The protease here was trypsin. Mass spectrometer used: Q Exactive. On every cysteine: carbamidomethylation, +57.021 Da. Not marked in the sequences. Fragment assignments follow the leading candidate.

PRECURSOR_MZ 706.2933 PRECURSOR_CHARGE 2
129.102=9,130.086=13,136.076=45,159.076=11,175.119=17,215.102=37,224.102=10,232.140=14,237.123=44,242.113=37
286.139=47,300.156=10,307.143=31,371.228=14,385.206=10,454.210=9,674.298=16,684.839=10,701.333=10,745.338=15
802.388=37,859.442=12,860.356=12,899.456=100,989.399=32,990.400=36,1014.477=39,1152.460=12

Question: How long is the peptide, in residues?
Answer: Its length is 12 residues.

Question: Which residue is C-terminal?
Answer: It is lysine (K).

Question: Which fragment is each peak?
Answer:
| m/z | ion |
|---|---|
| 307.143 | y2 |
| 454.210 | y3 |
| 674.298 | y5 |
| 745.338 | y6 |
| 860.356 | y7 |
| 989.399 | y8 |
| 1152.460 | y9 |
| 159.076 | b2 |
| 129.102 | y1-H2O |
| 130.086 | y1-NH3 |
| 242.113 | b3-H2O |
| 136.076 | Y immonium |
| 990.400 | y8 isotope |

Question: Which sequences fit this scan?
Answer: {"GTTYEDAGYFCK": "99%"}

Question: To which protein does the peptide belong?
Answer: DUF7495 domain-containing protein (THAPS_23556, B5YNI6, Thalassiosira pseudonana), residues 998 to 1009.

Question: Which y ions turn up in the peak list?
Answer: y2, y3, y5, y6, y7, y8 and y9.

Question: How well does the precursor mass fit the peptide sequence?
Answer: Theoretical m/z 706.2954; mass error -2.9 ppm.